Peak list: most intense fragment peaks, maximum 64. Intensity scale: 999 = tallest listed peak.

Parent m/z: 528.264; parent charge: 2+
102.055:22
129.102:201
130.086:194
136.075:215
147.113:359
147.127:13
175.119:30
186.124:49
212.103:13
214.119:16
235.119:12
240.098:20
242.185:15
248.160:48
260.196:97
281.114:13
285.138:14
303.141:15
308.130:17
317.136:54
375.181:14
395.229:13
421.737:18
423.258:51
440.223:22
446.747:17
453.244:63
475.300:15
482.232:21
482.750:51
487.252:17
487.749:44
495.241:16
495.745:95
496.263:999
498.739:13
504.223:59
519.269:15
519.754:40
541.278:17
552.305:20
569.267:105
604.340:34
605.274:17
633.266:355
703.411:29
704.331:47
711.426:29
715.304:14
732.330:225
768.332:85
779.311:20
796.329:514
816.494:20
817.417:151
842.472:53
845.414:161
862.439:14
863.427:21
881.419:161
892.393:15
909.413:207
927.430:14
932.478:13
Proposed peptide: RAM(+15.99)EEYIK (secure)
Modifications: oxidation on M3; Elemental formula: C45H74N12O15S; Monoisotopic mass: 1054.5117 Da; Share of listed intensity explained: 79%; Cleavages seen: 5 of 7; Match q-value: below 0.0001; Order not shown by the fragments: R1-M3
Peaks accounted for:
ion	m/z
precursor-CH4SO 2+	496.26
b6	796.33
y1	147.11
b5	633.27
b6-CH4SO	732.33
Y immonium	136.08
b7	909.41
y1-H2O	129.10
y1-NH3	130.09
a7	881.42
b7-CH4SO	845.41
b5-CH4SO	569.27
y2	260.20
a6	768.33
b4	504.22
b5 2+	317.14
y3	423.26
precursor-NH3 2+	519.75
b4-CH4SO	440.22
E immonium	102.06
y4	552.31
a5	605.27
b5-H2O 2+	308.13
b7-NH3	892.39
y2-H2O	242.19
b3	375.18

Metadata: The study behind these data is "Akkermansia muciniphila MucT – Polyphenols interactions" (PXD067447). Biological source: Akkermansia muciniphila ATCC BAA-835. Sample details: strain: MucT (ATCC BAA-835); material: cells; medium: basal medium; treatment: vehicle control; time: 21 h. Peptides were produced with trypsin as the protease. Peptides were fragmented with HCD and the spectra were recorded on Orbitrap Exploris 480.